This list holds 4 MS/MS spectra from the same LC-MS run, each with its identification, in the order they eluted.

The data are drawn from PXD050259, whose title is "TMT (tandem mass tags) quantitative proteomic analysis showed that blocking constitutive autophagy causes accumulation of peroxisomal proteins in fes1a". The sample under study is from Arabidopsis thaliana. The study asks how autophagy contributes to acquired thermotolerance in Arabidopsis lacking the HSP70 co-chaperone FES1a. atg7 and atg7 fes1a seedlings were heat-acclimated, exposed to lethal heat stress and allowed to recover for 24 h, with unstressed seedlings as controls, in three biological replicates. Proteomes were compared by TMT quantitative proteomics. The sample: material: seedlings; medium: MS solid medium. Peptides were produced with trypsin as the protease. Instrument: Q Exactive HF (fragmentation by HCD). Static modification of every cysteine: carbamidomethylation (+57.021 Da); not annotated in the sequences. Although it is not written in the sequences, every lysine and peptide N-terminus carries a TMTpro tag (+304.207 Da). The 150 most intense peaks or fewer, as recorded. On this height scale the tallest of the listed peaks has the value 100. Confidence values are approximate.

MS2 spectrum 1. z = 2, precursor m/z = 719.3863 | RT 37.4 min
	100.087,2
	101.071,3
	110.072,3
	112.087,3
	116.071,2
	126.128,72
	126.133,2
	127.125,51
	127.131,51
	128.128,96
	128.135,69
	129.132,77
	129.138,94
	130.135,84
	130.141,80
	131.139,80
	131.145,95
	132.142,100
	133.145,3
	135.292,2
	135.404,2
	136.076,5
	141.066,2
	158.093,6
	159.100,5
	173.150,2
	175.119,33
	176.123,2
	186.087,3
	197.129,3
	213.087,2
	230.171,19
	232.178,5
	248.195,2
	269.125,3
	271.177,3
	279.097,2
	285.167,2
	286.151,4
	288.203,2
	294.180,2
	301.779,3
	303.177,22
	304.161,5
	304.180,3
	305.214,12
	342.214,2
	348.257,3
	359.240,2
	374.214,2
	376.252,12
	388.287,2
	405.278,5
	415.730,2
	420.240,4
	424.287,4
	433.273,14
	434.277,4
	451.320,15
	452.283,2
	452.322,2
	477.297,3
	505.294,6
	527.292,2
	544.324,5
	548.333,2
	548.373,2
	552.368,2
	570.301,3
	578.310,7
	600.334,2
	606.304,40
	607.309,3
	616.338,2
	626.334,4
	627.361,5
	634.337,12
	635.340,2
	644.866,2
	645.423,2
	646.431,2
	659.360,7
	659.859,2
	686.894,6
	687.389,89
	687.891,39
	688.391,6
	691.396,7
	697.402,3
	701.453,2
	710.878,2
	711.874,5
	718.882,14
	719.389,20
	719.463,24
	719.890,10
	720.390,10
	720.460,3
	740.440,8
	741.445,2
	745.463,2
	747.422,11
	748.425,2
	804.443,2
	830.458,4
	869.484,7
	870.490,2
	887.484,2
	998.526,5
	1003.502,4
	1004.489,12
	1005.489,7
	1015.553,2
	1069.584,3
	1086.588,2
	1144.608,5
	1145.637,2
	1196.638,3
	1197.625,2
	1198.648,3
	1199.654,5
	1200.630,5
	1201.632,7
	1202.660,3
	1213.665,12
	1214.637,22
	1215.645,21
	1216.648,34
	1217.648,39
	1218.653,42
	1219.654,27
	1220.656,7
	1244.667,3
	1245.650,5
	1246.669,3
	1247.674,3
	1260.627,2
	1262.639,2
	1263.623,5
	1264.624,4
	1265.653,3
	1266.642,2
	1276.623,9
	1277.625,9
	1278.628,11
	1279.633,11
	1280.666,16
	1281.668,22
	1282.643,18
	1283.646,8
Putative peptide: AEEIM(+15.99)GQAIR
Estimated confidence: probable
Other possibilities: none close
Modifications: oxidation on M5; Molecular formula: C54[13C]7H105N15[15N]2O20S; Explained intensity: 65%; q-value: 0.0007; Source protein: Probable voltage-gated potassium channel subunit beta (KAB1, O23016); Taxon: Arabidopsis thaliana
Fragment matches: {"101.071": "Q immonium", "112.087": "R-NH3 immonium", "126.128": "tag reporter", "126.133": "tag reporter", "127.125": "tag reporter", "127.131": "tag reporter", "128.128": "tag reporter", "128.135": "tag reporter", "129.132": "tag reporter", "129.138": "tag reporter", "130.135": "tag reporter", "130.141": "tag reporter", "131.139": "tag reporter", "131.145": "tag reporter", "132.142": "tag reporter", "133.145": "tag reporter", "158.093": "y1-NH3", "175.119": "y1", "176.123": "y1 isotope", "271.177": "y2-NH3", "288.203": "y2", "305.214": "intact tag", "342.214": "y3-NH3", "348.257": "a1", "359.240": "y3", "376.252": "b1", "477.297": "a2", "505.294": "b2", "527.292": "y5-NH3", "544.324": "y5", "627.361": "y6-CH4SO", "634.337": "b3", "635.340": "b3 isotope", "687.389": "p-CH4SO++", "687.891": "p-CH4SO++ isotope", "688.391": "p-CH4SO++ 2nd isotope", "710.878": "p-NH3++", "719.389": "p++", "719.890": "p++ isotope", "720.390": "p++ 2nd isotope", "740.440": "y7-CH4SO", "741.445": "y7-CH4SO isotope", "747.422": "b4", "748.425": "b4 isotope", "804.443": "y7", "830.458": "b5-CH4SO", "869.484": "y8-CH4SO", "870.490": "y8-CH4SO isotope", "887.484": "b6-CH4SO", "998.526": "y9-CH4SO", "1199.654": "b9-CH4SO", "1245.650": "b9-H2O"}

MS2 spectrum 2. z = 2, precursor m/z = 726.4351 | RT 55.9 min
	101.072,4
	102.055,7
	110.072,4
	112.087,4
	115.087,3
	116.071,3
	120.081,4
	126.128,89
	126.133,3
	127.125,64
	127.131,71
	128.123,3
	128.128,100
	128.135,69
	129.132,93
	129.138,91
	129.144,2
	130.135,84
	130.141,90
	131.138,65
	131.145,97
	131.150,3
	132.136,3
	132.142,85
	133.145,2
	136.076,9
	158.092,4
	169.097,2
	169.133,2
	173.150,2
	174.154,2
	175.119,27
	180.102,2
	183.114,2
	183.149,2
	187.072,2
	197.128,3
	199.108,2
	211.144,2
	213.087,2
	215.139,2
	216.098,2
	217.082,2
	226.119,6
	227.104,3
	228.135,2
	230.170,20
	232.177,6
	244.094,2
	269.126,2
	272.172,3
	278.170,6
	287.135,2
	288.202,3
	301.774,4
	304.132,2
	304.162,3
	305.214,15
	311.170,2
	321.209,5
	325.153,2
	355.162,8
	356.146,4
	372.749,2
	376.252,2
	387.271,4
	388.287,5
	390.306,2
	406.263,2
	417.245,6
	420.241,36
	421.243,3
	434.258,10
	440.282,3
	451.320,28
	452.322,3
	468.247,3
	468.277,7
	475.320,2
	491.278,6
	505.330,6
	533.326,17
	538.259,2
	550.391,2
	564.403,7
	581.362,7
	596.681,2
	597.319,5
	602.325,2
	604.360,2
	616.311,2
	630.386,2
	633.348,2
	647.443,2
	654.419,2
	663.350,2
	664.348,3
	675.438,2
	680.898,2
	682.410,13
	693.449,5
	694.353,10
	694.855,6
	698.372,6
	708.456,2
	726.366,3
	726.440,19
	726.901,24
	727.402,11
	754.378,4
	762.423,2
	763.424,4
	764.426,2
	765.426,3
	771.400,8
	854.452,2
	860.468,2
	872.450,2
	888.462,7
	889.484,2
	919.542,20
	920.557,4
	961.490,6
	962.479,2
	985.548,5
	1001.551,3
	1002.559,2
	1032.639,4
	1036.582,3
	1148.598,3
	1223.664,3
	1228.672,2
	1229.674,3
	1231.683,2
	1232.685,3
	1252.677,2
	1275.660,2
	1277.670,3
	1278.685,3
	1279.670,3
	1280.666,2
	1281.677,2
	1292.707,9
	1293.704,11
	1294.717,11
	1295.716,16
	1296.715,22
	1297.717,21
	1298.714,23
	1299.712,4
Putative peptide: DIPEEIK
Estimated confidence: probable
Other possibilities: none close
Modifications: only the fixed ones; Molecular formula: C53[13C]14H112N10[15N]4O20; Explained intensity: 68%; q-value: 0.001
Fragment matches: {"102.055": "E immonium", "126.128": "tag reporter", "126.133": "tag reporter", "127.125": "tag reporter", "127.131": "tag reporter", "128.123": "tag reporter", "128.128": "tag reporter", "128.135": "tag reporter", "129.132": "tag reporter", "129.138": "tag reporter", "129.144": "tag reporter", "130.135": "tag reporter", "130.141": "tag reporter", "131.138": "tag reporter", "131.145": "tag reporter", "131.150": "tag reporter", "132.136": "tag reporter", "132.142": "tag reporter", "133.145": "tag reporter", "305.214": "intact tag", "356.146": "PEE internal", "420.241": "b1", "421.243": "b1 isotope", "451.320": "y1", "452.322": "y1 isotope", "505.330": "a2", "533.326": "b2", "564.403": "y2", "630.386": "b3", "675.438": "y3-H2O", "693.449": "y3", "860.468": "a5", "888.462": "b5", "919.542": "y5", "1001.551": "b6", "1002.559": "b6 isotope"}
Probable second peptide in the scan: YLTPQEIER [z=2] - y1 175.119, y2 304.162, y3 417.245, b2 581.362, b3 682.410, y6 771.400, y7 872.450, b8 1278.685

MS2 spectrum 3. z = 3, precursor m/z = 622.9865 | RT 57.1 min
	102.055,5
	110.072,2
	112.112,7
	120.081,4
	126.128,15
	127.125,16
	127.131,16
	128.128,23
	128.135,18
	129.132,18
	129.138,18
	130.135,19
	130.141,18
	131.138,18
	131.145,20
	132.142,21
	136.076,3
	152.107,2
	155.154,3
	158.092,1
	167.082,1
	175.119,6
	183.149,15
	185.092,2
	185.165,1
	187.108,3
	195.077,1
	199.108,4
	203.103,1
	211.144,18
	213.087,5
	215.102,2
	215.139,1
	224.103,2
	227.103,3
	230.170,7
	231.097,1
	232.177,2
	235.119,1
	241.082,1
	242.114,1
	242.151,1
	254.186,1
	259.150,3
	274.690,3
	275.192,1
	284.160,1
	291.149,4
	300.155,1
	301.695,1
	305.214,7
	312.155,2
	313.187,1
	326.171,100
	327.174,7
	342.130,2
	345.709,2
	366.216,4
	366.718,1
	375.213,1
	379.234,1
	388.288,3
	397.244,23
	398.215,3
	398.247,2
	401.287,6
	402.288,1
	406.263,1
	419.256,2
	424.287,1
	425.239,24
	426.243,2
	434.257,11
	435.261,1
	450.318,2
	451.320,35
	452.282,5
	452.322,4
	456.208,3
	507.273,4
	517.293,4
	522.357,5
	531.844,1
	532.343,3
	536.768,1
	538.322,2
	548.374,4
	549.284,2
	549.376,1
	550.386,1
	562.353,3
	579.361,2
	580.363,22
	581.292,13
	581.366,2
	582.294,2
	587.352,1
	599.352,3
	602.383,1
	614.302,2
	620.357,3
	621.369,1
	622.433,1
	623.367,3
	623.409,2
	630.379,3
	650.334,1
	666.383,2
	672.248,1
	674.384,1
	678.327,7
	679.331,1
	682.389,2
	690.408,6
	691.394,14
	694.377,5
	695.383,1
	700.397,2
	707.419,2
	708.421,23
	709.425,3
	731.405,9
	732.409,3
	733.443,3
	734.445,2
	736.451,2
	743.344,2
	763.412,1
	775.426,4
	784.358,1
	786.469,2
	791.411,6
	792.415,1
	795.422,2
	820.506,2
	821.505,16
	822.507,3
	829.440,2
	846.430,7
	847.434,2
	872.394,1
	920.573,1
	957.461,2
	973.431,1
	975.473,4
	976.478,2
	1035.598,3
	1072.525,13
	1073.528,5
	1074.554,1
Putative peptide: EM(+15.99)LTPEDGSADLIR
Estimated confidence: probable
Other possibilities: none close
Modifications: oxidation on M2; Molecular formula: C72[13C]7H132N18[15N]2O29S; Explained intensity: 39%; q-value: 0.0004
Fragment matches: {"102.055": "E immonium", "126.128": "tag reporter", "127.125": "tag reporter", "127.131": "tag reporter", "128.128": "tag reporter", "128.135": "tag reporter", "129.132": "tag reporter", "129.138": "tag reporter", "130.135": "tag reporter", "130.141": "tag reporter", "131.138": "tag reporter", "131.145": "tag reporter", "132.142": "tag reporter", "158.092": "y1-NH3", "175.119": "y1", "305.214": "intact tag", "401.287": "y3", "402.288": "y3 isotope", "406.263": "a1", "434.257": "b1", "435.261": "b1 isotope", "517.293": "b2-CH4SO", "536.768": "y10++", "581.292": "b2", "582.294": "b2 isotope", "587.352": "y5", "630.379": "b3-CH4SO", "666.383": "a3", "674.384": "y6", "694.377": "b3", "695.383": "b3 isotope", "731.405": "y7", "732.409": "y7 isotope", "795.422": "b4", "846.430": "y8", "847.434": "y8 isotope", "957.461": "y9-H2O", "975.473": "y9", "976.478": "y9 isotope", "1072.525": "y10", "1073.528": "y10 isotope"}

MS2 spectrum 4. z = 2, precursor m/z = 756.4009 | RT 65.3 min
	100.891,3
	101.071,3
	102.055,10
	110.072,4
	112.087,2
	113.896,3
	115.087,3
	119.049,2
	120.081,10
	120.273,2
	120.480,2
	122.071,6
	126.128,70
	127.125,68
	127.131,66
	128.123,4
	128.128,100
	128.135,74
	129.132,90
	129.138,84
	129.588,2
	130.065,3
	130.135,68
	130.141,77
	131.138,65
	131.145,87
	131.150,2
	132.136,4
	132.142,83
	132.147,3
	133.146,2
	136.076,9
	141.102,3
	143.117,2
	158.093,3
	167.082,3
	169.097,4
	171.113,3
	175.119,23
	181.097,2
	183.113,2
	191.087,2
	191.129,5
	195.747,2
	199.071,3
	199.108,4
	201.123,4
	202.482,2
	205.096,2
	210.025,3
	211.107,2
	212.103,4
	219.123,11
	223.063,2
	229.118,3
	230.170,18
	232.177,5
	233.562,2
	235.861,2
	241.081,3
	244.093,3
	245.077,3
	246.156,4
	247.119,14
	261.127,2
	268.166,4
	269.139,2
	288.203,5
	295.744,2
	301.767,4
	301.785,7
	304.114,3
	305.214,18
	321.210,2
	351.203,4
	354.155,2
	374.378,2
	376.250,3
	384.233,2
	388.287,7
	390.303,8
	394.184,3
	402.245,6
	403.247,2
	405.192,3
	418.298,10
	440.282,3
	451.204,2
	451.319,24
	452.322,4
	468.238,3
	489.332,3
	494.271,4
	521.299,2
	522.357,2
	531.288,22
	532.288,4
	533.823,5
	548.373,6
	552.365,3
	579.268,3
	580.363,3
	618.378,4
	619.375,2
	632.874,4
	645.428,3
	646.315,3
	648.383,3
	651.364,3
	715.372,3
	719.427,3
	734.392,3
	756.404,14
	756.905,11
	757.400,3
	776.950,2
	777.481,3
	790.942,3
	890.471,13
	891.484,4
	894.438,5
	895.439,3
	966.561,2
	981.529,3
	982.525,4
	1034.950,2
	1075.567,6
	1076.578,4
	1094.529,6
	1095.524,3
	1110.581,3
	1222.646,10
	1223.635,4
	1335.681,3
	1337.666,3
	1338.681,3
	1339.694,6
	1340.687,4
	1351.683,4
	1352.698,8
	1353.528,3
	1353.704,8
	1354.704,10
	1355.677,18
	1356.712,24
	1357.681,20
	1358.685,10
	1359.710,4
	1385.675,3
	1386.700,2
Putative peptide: IAETFDENIR
Estimated confidence: probable
Other possibilities: none close
Modifications: only the fixed ones; Molecular formula: C60[13C]7H107N15[15N]2O22; Explained intensity: 69%; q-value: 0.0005
Fragment matches: {"102.055": "E immonium", "112.087": "R-NH3 immonium", "120.081": "F immonium", "126.128": "tag reporter", "127.125": "tag reporter", "127.131": "tag reporter", "128.123": "tag reporter", "128.128": "tag reporter", "128.135": "tag reporter", "129.132": "tag reporter", "129.138": "tag reporter", "130.135": "tag reporter", "130.141": "tag reporter", "131.138": "tag reporter", "131.145": "tag reporter", "131.150": "tag reporter", "132.136": "tag reporter", "132.142": "tag reporter", "132.147": "tag reporter", "133.146": "tag reporter", "158.093": "y1-NH3", "175.119": "y1", "288.203": "y2", "305.214": "intact tag", "384.233": "y3-H2O", "390.303": "a1", "402.245": "y3", "403.247": "y3 isotope", "418.298": "b1", "489.332": "b2", "531.288": "y4", "532.288": "y4 isotope", "618.378": "b3", "646.315": "y5", "719.427": "b4", "756.404": "p++", "756.905": "p++ isotope", "757.400": "p++ 2nd isotope", "894.438": "y7", "895.439": "y7 isotope", "981.529": "b6", "982.525": "b6 isotope"}